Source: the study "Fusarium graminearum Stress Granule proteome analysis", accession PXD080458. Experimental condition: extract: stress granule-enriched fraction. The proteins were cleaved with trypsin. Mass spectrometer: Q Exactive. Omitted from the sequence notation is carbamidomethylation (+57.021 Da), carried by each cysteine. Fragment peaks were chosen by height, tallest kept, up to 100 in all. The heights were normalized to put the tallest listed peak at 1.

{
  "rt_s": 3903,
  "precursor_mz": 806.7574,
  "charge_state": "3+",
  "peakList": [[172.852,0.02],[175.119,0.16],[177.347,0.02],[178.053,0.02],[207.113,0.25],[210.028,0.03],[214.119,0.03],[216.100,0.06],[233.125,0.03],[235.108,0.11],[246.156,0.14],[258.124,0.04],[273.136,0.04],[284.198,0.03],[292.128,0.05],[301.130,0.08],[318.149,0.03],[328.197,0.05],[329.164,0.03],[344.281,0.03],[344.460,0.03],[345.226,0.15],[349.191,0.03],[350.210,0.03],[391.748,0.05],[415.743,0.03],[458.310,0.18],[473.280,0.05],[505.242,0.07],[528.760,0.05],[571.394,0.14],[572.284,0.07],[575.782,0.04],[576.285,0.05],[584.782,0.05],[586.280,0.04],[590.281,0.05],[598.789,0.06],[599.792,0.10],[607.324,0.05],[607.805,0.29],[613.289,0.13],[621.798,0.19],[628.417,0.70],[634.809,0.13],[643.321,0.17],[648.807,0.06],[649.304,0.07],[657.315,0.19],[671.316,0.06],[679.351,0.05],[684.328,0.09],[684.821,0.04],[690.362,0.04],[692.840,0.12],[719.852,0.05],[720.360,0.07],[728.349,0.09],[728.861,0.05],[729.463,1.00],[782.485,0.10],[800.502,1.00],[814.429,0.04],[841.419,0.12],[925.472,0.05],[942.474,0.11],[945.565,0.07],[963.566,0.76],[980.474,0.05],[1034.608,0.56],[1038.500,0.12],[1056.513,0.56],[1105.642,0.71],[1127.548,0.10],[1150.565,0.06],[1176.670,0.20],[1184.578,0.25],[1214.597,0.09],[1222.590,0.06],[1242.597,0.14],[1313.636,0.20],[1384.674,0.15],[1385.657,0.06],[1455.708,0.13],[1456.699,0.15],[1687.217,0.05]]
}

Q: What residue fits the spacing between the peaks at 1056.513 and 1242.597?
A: The spacing of 186.084 matches tryptophan (W), whose residue mass is 186.079.

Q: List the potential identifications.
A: AYGIEHGLTNWAAAYATGLLVAR - 99%

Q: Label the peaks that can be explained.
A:
| m/z | ion |
|---|---|
| 175.12 | y1 |
| 207.11 | a2 |
| 214.12 | internal AAA |
| 216.10 | internal TN |
| 235.11 | b2 |
| 246.16 | y2 |
| 258.12 | internal WA |
| 273.14 | internal NW-CO |
| 284.20 | internal GLL |
| 292.13 | b3 |
| 301.13 | internal NW |
| 328.20 | y3-NH3 |
| 329.16 | internal WAA |
| 345.23 | y3 |
| 391.75 | y8-H2O++ |
| 458.31 | y4 |
| 473.28 | y9-H2O++ |
| 528.76 | b10++ |
| 571.39 | y5 |
| 613.29 | b11-NH3++ |
| 621.80 | b11++ |
| 628.42 | y6 |
| 643.32 | a6 |
| 648.81 | b12-NH3++ |
| 649.30 | b12-NH3++ 13C |
| 657.32 | b12++ |
| 671.32 | b6 |
| 684.33 | b13-NH3++ |
| 692.84 | b13++ |
| 719.85 | b14-NH3++ |
| 720.36 | b14-NH3++ 13C |
| 728.35 | b7 |
| 729.46 | y7 |
| 782.49 | y8-H2O |
| 800.50 | y8 |
| 841.42 | b8 |
| 942.47 | b9 |
| 945.57 | y9-H2O |
| 963.57 | y9 |
| 1034.61 | y10 |
| 1038.50 | b10-H2O |
| 1056.51 | b10 |
| 1105.64 | y11 |
| 1176.67 | y12 |
| 1214.60 | a11 |
| 1242.60 | b11 |
| 1313.64 | b12 |
| 1384.67 | b13 |
| 1455.71 | b14 |
| 1456.70 | b14 13C |

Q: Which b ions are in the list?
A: b2, b3, b6, b7, b8, b9, b10, b11, b12, b13 and b14.

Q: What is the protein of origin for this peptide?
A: Large ribosomal subunit protein uL18 C-terminal eukaryotes domain-containing protein (FUG_LOCUS178998, A0A2H3GVD0, Gibberella zeae), residues 84 to 106.

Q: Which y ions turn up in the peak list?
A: y1, y2, y3, y4, y5, y6, y7, y8, y9, y10, y11 and y12.